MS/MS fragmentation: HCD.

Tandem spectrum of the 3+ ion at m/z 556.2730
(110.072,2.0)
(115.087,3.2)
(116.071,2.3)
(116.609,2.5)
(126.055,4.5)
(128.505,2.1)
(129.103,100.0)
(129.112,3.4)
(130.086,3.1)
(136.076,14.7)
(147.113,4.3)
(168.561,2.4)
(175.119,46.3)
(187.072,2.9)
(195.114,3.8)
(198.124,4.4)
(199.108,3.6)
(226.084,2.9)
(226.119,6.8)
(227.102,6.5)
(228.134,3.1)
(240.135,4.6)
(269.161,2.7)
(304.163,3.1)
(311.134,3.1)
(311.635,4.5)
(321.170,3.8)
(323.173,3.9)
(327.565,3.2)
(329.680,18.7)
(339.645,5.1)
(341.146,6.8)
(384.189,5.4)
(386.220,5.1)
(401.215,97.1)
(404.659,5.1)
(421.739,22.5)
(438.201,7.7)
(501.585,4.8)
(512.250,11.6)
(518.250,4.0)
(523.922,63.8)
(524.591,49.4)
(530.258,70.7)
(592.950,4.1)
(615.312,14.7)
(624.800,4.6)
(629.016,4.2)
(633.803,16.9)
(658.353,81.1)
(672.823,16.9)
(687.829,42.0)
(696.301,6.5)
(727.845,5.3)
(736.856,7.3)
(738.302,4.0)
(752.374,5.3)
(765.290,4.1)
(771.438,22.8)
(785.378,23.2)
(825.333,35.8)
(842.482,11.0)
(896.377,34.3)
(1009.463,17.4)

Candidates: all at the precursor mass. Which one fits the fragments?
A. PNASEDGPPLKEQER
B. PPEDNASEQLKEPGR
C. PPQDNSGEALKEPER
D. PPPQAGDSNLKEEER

Option C: PPQDNSGEALKEPER. Matched b and y ion counts: 3 for A, 4 for B, 22 for C and 5 for D.

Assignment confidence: confident, 99%
Interpreted peaks:
  129.112 imm. R
  175.119 y1
  187.072 int GE
  195.114 b2
  198.124 int PQ-CO
  199.108 int EP-CO
  226.119 int PQ
  227.102 int EP
  304.163 y2
  321.170 y5-NH3++
  323.173 b3
  329.680 y5++
  341.146 int PQD
  384.189 y3-NH3
  386.220 y6++
  401.215 y3
  421.739 y7++
  438.201 b4
  512.250 y4-H2O
  523.922 y14+++
  530.258 y4
  615.312 y11++
  624.800 b12-H2O++
  633.803 b12++
  658.353 y5
  672.823 y12++
  696.301 b7
  727.845 y13-H2O++
  736.856 y13++
  771.438 y6
  785.378 y14++
  825.333 b8
  842.482 y7
  896.377 b9
  1009.463 b10